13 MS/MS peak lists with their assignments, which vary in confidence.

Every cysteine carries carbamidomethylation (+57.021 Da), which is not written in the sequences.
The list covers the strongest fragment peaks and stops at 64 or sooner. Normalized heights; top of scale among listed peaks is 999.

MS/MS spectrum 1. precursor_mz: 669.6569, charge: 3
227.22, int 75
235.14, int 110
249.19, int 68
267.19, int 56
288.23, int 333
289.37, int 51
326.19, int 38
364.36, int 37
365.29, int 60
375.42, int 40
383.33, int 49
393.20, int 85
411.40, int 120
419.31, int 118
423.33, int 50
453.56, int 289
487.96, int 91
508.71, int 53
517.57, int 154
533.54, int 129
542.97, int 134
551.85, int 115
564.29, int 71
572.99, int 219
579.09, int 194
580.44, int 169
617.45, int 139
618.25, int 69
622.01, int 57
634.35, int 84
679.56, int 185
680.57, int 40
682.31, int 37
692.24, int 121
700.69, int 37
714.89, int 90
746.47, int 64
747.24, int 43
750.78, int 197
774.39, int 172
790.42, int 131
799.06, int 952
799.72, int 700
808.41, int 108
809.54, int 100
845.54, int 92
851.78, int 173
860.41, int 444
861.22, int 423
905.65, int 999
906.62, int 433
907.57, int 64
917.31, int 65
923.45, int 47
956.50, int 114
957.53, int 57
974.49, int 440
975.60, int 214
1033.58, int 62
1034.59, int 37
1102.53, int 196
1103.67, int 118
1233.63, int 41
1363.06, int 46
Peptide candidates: {"GSEHPHEAQ(deam)KPEVYELR": "98%"}
Fragment matches:
y2: 288.23
y4: 580.44
y5: 679.56
y6: 808.41
y7: 905.65
y7^2+: 453.56
y8: 1033.58
y8^2+: 517.57
y10: 1233.63
y11^2+: 682.31
y12^2+: 750.78
y13^2+: 799.06
y14^3+: 579.09
y15^3+: 622.01
b4: 411.40
b7: 774.39
b8: 845.54
b8^2+: 423.33
b9: 974.49
b9^2+: 487.96
b10: 1102.53
b10^2+: 551.85
b15^2+: 860.41
b16^2+: 917.31
b4-H2O: 393.20
b9-H2O: 956.50
b10-H2O^2+: 542.97
a4: 383.33
a7: 746.47
y9-H2O^2+ or y14-H2O^3+: 572.99
y10^2+ or a6: 617.45
y5 isotope: 680.57
y7 isotope: 906.62
b9-H2O isotope: 957.53
y8 isotope: 1034.59
b10 isotope: 1103.67

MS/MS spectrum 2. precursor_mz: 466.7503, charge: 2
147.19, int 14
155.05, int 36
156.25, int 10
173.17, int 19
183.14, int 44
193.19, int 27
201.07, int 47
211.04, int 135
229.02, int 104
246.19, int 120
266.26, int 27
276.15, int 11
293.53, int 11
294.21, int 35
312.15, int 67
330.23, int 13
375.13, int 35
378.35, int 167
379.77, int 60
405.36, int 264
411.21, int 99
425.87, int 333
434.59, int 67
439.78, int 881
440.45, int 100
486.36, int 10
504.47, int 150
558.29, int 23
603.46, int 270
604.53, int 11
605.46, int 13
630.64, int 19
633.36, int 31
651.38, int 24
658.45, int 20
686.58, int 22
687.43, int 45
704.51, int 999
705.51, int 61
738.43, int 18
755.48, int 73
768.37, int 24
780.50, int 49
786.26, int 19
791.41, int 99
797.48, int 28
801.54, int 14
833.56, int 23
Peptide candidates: {"(ac)-VSTVEEVK": "80%"}
Fragment matches:
y1: 147.19
y2: 246.19
y3: 375.13
y4: 504.47
y5: 603.46
y6: 704.51
y7: 791.41
b2: 229.02
b5: 558.29
b2-H2O: 211.04
b3-H2O: 312.15
b4-H2O: 411.21
b7-H2O: 768.37
a2: 201.07
y5 isotope: 604.53
y6 isotope: 705.51

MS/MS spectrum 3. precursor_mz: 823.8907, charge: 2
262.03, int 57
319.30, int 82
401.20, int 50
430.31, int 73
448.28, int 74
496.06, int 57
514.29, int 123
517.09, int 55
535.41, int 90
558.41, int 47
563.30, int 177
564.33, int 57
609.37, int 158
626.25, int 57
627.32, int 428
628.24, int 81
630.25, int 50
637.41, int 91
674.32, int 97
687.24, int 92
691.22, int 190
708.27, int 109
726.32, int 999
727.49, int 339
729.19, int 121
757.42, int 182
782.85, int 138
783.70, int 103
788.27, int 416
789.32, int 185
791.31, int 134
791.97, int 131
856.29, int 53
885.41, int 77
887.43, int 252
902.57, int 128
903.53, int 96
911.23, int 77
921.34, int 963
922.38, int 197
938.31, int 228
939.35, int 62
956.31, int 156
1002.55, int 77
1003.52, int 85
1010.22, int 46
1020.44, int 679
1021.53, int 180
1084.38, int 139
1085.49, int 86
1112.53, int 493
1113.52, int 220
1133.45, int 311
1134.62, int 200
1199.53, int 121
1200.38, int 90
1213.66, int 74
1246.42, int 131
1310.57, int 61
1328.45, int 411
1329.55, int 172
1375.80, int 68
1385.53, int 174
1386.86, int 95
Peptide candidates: {"N(deam)GVELLVTEQDEGKD": "98%"}
Fragment matches:
y2: 262.03
y3: 319.30
y4: 448.28
y5: 563.30
y6: 691.22
y8: 921.34
y9: 1020.44
y10: 1133.45
y11: 1246.42
y12: 1375.80
b4: 401.20
b5: 514.29
b6: 627.32
b7: 726.32
b9: 956.31
b10: 1084.38
b11: 1199.53
b12: 1328.45
b13: 1385.53
y4-H2O: 430.31
y9-H2O: 1002.55
y10-H2O^2+: 558.41
b5-H2O: 496.06
b6-H2O: 609.37
b7-H2O: 708.27
b9-H2O: 938.31
b12-H2O: 1310.57
b14^2+ or y14-H2O^2+: 757.42
y5 isotope: 564.33
b6 isotope: 628.24
b7 isotope: 727.49
y8 isotope: 922.38
y9 isotope: 1021.53
b10 isotope: 1085.49
y10 isotope: 1134.62
b11 isotope: 1200.38
b12 isotope: 1329.55

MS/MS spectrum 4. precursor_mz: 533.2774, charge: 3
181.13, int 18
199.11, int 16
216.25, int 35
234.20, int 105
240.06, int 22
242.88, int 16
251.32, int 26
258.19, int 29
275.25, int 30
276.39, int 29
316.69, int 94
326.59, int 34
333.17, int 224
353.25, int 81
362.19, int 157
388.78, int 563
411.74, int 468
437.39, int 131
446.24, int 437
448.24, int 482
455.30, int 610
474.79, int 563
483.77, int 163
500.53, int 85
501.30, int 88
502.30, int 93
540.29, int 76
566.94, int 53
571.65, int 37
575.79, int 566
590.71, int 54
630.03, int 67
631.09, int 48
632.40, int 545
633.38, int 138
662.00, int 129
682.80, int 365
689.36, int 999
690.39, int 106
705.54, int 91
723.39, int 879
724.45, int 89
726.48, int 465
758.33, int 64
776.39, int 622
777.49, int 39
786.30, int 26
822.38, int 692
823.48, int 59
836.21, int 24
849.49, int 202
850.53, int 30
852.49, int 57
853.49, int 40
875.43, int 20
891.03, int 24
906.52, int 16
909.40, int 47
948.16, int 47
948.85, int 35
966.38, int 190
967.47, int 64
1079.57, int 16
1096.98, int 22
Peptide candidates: {"(ac)-SQHVSAAVSGIADVSK": "75%"}
Fragment matches:
y2: 234.20
y3: 333.17
y4: 448.24
y6: 632.40
y6^2+: 316.69
y7: 689.36
y8: 776.39
y8^2+: 388.78
y9: 875.43
b2: 258.19
b6^2+: 326.59
b7: 723.39
b7^2+: 362.19
b8: 822.38
b8^2+: 411.74
b9: 909.40
b9^2+: 455.30
b10: 966.38
b10^2+: 483.77
b11: 1079.57
b11^2+: 540.29
b12^2+: 575.79
b14^2+: 682.80
b15^2+: 726.48
y5-H2O: 501.30
y5-NH3: 502.30
y14-H2O^2+: 662.00
b2-H2O: 240.06
b7-H2O^2+: 353.25
b9-H2O^2+: 446.24
b10-H2O^2+: 474.79
b12-H2O^2+: 566.94
y7 isotope: 690.39
b7 isotope: 724.45
y8 isotope: 777.49
b8 isotope: 823.48
b10 isotope: 967.47

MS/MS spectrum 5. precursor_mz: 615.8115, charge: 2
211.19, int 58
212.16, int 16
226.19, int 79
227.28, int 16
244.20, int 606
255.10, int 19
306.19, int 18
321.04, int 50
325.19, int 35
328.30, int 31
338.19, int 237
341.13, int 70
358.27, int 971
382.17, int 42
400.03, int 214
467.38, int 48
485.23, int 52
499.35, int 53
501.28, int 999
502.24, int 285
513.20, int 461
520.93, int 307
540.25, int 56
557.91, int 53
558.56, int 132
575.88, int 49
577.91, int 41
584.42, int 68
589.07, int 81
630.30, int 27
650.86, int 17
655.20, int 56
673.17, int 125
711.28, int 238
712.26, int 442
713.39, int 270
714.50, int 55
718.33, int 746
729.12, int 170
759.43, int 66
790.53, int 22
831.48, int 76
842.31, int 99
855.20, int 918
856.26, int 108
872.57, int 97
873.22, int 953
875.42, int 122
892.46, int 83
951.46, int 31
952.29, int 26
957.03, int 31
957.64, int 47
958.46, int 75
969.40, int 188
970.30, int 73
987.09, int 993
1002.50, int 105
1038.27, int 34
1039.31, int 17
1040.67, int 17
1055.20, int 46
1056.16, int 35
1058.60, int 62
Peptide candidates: {"(fo)-LSNGICSLNPK": "90%"}
Fragment matches:
y2: 244.20
y3: 358.27
y5: 558.56
y6: 718.33
y7: 831.48
y9: 1002.50
b4: 400.03
b5: 513.20
b6: 673.17
b8: 873.22
y2-H2O: 226.19
y3-NH3: 341.13
y5-H2O: 540.25
b2-H2O: 211.19
b3-H2O: 325.19
b4-H2O: 382.17
b6-H2O: 655.20
b9-H2O: 969.40
a5: 485.23

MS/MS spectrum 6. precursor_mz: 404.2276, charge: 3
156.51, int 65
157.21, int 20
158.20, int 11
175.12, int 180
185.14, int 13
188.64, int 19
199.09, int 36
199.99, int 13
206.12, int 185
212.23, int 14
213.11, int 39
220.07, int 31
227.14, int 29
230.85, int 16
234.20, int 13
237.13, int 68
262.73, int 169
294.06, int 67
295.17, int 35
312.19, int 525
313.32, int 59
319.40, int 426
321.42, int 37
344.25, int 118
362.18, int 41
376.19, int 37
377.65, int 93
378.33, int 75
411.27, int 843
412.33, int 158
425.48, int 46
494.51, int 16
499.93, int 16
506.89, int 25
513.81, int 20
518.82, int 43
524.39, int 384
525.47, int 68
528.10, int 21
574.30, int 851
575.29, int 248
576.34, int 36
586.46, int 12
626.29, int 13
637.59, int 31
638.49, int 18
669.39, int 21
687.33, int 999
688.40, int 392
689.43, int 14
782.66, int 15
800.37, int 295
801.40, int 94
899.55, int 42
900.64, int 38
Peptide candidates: {"(ac)-RYPDLIVHR": "85%"}
Fragment matches:
y1: 175.12
y2: 312.19
y3: 411.27
y3^2+: 206.12
y4: 524.39
y4^2+: 262.73
y5^2+: 319.40
y7^2+: 425.48
y8^2+: 506.89
b1: 199.09
b2: 362.18
b4: 574.30
b5: 687.33
b6: 800.37
b7: 899.55
b8^2+: 518.82
b5-H2O: 669.39
b5^2+ or b2-H2O: 344.25
y3 isotope: 412.33
y4 isotope: 525.47
b4 isotope: 575.29
b5 isotope: 688.40
b6 isotope: 801.40

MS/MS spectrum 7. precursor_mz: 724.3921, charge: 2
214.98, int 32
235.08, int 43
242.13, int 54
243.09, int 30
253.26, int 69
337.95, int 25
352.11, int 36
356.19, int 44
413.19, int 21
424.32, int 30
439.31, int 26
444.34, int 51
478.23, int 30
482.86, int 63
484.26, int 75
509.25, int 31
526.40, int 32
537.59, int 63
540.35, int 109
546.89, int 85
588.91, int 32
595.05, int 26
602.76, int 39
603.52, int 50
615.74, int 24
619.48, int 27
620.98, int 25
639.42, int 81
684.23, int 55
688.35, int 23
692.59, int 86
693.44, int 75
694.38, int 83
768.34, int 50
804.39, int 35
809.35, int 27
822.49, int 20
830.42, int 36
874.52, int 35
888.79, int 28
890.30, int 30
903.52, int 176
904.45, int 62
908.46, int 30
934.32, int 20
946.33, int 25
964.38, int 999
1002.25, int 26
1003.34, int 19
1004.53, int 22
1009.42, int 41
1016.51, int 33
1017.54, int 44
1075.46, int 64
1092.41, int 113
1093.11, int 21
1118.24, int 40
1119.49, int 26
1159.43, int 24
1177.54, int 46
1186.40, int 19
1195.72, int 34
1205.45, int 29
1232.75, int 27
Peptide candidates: {"EIIQPVEVTSVPH": "99%"}
Fragment matches:
y2: 253.26
y3: 352.11
y4: 439.31
y5: 540.35
y6: 639.42
y7: 768.34
y9: 964.38
y10: 1092.41
y10^2+: 546.89
b3: 356.19
b4: 484.26
b7: 809.35
b8: 908.46
b9: 1009.42
b11: 1195.72
y2-H2O: 235.08
y10-NH3: 1075.46
b11-H2O: 1177.54
a2: 214.98

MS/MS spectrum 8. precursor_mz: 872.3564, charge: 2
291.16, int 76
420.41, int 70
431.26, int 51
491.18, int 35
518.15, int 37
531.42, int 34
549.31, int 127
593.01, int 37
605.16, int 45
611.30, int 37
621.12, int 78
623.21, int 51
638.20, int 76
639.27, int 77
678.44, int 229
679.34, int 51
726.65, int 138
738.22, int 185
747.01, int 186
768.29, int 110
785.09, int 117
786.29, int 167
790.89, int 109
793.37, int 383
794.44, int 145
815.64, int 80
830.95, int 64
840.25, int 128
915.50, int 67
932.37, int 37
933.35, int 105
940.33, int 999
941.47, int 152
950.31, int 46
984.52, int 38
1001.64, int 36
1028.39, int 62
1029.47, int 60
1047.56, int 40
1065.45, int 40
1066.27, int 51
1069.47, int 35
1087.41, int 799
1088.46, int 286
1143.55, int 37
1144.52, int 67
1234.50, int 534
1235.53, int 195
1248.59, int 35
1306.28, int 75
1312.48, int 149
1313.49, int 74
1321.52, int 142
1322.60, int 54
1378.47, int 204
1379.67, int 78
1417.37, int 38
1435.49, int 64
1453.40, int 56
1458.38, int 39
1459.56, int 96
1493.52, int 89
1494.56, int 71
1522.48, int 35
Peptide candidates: not identified

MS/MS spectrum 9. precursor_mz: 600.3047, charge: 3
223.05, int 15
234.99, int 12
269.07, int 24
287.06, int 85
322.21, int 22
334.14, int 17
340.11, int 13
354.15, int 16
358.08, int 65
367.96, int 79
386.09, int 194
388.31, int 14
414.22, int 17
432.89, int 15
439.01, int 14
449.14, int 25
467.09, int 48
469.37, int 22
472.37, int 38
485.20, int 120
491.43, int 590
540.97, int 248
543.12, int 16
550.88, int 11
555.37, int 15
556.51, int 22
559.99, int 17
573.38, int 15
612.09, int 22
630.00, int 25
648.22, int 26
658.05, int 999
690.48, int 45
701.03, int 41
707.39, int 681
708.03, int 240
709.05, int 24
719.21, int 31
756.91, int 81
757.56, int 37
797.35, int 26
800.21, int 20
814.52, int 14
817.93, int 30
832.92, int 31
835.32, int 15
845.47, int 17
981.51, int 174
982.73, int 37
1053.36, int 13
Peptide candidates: {"(ac)-EDVVYAVPGHPFVAEK": "80%"}
Fragment matches:
y6: 690.48
y9: 981.51
y9^2+: 491.43
y10^2+: 540.97
y12^2+: 658.05
y13^2+: 707.39
y14^2+: 756.91
b2: 287.06
b3: 386.09
b4: 485.20
b5: 648.22
b6: 719.21
b2-H2O: 269.07
b4-H2O: 467.09
b8-H2O^2+: 449.14
b15-H2O^2+: 817.93
a3: 358.08

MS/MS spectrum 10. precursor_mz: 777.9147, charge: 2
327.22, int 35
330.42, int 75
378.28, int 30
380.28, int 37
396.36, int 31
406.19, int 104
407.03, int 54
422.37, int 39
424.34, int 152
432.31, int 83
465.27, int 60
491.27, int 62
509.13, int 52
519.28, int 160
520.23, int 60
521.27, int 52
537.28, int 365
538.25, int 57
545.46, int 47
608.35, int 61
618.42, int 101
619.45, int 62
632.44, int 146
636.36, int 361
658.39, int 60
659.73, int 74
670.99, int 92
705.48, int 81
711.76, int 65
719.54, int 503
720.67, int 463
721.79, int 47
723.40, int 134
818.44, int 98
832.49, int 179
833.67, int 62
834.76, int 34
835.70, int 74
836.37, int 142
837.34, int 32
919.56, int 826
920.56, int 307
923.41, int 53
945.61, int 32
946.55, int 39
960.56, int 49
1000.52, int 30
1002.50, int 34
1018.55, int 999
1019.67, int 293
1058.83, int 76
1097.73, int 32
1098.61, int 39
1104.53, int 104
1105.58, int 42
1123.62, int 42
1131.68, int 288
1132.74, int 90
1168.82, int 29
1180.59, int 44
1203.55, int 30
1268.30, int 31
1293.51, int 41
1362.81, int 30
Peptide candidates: {"N(deam)GGGHIVSISSLGSIR": "98%"}
Fragment matches:
y4: 432.31
y5: 545.46
y6: 632.44
y7: 719.54
y8: 832.49
y9: 919.56
y10: 1018.55
y11: 1131.68
b5: 424.34
b6: 537.28
b7: 636.36
b8: 723.40
b9: 836.37
b10: 923.41
b12: 1123.62
b13: 1180.59
b5-H2O: 406.19
b6-H2O: 519.28
b7-H2O: 618.42
b8-H2O: 705.48
b9-H2O: 818.44
b15-H2O: 1362.81
a7: 608.35
b6 isotope: 538.25
y8 isotope: 833.67
b9 isotope: 837.34
y9 isotope: 920.56
y10 isotope: 1019.67
y11 isotope: 1132.74

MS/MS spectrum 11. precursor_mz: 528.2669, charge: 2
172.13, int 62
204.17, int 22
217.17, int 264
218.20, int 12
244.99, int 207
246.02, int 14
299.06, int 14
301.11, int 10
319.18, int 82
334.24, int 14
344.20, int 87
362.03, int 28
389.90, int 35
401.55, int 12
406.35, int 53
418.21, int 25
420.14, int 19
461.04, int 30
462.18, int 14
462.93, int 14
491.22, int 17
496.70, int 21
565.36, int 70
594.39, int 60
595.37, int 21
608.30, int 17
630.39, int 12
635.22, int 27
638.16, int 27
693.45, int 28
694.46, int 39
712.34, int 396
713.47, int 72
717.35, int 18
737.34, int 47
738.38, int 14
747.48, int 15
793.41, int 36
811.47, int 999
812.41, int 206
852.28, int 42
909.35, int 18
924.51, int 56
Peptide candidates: {"MIVFM(ox)VN(deam)GK": "99%"}
Fragment matches:
y2: 204.17
y3: 319.18
y4: 418.21
y5: 565.36
y6: 712.34
y7: 811.47
y7^2+: 406.35
y8: 924.51
b2: 244.99
b3: 344.20
b4: 491.22
b5: 638.16
b6: 737.34
b7: 852.28
y7-H2O: 793.41
a2: 217.17
y6 isotope: 713.47
b6 isotope: 738.38
y7 isotope: 812.41

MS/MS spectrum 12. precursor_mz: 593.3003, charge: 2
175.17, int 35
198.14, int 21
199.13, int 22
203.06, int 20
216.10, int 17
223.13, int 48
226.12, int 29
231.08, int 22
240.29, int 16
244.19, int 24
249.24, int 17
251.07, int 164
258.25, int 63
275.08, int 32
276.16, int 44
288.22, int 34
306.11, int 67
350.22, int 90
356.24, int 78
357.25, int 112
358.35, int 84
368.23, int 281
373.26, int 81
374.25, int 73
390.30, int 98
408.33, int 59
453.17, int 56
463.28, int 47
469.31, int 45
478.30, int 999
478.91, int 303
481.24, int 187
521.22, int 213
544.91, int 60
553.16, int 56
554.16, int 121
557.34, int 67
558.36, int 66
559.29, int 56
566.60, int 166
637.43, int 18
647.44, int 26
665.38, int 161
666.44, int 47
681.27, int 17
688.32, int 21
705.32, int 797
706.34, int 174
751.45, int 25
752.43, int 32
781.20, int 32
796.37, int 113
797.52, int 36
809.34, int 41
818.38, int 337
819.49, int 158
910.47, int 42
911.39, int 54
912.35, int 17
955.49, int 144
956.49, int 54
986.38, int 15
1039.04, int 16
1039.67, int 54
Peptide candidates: {"TEHLLAMNQ(deam)K": "70%", "TEHLLAMN(deam)QK": "25%"}
Fragment matches for the first candidate:
y2: 276.16
y3: 390.30
y4: 521.22
y6: 705.32
y7: 818.38
y8: 955.49
y8^2+: 478.30
b2: 231.08
b3: 368.23
b4: 481.24
b6: 665.38
b7: 796.37
b8: 910.47
y3-NH3: 373.26
y6-NH3: 688.32
b3-H2O: 350.22
b4-H2O: 463.28
b6-H2O: 647.44
a2: 203.06
a4: 453.17
b6 isotope: 666.44
y6 isotope: 706.34
b7 isotope: 797.52
y7 isotope: 819.49
y8 isotope: 956.49

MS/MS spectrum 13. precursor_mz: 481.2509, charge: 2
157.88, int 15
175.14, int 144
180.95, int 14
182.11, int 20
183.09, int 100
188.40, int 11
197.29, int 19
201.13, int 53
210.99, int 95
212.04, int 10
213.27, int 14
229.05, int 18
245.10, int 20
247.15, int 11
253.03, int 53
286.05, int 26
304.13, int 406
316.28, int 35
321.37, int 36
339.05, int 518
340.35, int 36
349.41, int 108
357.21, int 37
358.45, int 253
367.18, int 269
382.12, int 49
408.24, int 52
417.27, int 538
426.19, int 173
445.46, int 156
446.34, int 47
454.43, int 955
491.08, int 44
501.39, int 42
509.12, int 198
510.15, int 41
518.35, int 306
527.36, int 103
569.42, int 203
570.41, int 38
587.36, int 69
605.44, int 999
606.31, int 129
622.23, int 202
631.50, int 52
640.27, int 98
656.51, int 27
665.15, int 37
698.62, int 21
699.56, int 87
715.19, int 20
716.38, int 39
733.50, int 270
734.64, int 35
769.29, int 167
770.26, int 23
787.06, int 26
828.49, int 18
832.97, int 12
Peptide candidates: {"EVQSTLQ(deam)R": "99%"}
Fragment matches:
y1: 175.14
y2: 304.13
y3: 417.27
y4: 518.35
y5: 605.44
y6: 733.50
y6^2+: 367.18
b3: 357.21
y4-NH3: 501.39
y5-H2O: 587.36
y6-NH3: 716.38
y6-H2O^2+: 358.45
b2-H2O: 210.99
b4-H2O: 426.19
b5-H2O: 527.36
b6-H2O: 640.27
a2: 201.13
y5 isotope: 606.31
y6 isotope: 734.64

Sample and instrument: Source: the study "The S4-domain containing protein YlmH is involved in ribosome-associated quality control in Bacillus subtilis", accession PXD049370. In terms of species, the sample is from Bacillus subtilis subsp. subtilis str. 168. For digestion, trypsin was used. Acquisition was done on Q Exactive Plus. MS2 resolution: low (0.5 m/z tolerance).